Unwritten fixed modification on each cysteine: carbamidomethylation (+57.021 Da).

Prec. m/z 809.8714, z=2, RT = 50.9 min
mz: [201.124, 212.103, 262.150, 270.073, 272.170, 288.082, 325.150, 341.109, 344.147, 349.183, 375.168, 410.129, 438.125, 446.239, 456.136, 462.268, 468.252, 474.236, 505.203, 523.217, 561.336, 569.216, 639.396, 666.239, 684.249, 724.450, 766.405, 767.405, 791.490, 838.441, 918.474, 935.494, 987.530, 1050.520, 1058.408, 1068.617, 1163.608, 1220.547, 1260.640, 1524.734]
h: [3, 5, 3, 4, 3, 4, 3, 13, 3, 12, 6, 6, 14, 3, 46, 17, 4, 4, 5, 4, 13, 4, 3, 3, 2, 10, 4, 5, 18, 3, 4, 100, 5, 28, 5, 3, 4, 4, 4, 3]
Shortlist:
1) [Gln->pyro-Glu]-QGGDDLDPNYVLSSR 0.99
Theoretical neutral mass: 1617.7271 Da
Share of listed intensity explained: 77%
Source protein: Creatine kinase B-type (CKB, P12277)
Order taken from the database: Q1-D4, N9-Y10, S14-R15
Peak assignments:
- 935.494: y8
- 456.136: b5
- 1050.520: y9
- 462.268: y4
- 438.125: b5-H2O
- 341.109: b4
- 561.336: y5
- 349.183: y3
- 375.168: int PNY
- 212.103: int PN
- 1058.408: b10
- 569.216: b6
- 1163.608: y10
- 288.082: int GDD
- 918.474: y8-NH3
- 468.252: y8 2+
- 474.236: int PNYV
- 666.239: b7-H2O
- 344.147: int DDL
- 201.124: int LS
- 262.150: y2
- 838.441: y7
- 684.249: b7

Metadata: Material from Homo sapiens was analysed. Experimental condition: run type: fraction series; material: cell lysate tryptic digest; method: 2D SCX-RP UHPLC-MS/MS, short gradients; fraction: SCX flow-through. Fragmentation: HCD.